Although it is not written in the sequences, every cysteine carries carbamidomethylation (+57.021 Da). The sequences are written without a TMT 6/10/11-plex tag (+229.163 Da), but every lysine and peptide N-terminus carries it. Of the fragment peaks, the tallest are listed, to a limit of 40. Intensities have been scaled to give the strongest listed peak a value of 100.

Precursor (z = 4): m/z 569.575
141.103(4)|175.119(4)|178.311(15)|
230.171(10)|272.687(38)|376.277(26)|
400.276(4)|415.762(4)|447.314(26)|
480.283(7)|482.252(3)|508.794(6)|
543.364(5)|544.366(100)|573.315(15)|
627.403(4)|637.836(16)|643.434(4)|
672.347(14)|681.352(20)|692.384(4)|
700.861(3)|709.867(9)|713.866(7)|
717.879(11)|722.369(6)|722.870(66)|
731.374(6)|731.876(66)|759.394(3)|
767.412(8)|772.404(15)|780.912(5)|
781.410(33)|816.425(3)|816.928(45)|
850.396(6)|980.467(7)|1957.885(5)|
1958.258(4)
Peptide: NKEEGEESTVAVPAK (99%)
PTMs: only the fixed ones
Intensity explained: 80%
Protein match: DUF2996 family protein (NDHV, A8MR59)
Location: 62-76
Order not fixed by the main ion series: N1-E3
Annotation:
y1: 376.28
y2: 447.31
y3: 544.37
y3²⁺: 272.69
y4: 643.43
b3²⁺: 415.76
b4²⁺: 480.28
b5²⁺: 508.79
b6²⁺: 573.32
b7²⁺: 637.84
b8²⁺: 681.35
b9²⁺: 731.88
b10²⁺: 781.41
b11²⁺: 816.93
b8-H2O²⁺: 672.35
b9-H2O²⁺: 722.87
b10-H2O²⁺: 772.40
whole tag: 230.17

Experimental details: The biological source of the sample is Arabidopsis thaliana. Recorded for this sample: strain: Col-4; material: seedlings; genotype: wild type; medium: half-strength Murashige and Skoog, 1% sucrose, agar; fraction: 5. Peptides were generated by digestion with trypsin. Fragmentation by HCD; spectra measured on Orbitrap Fusion Lumos.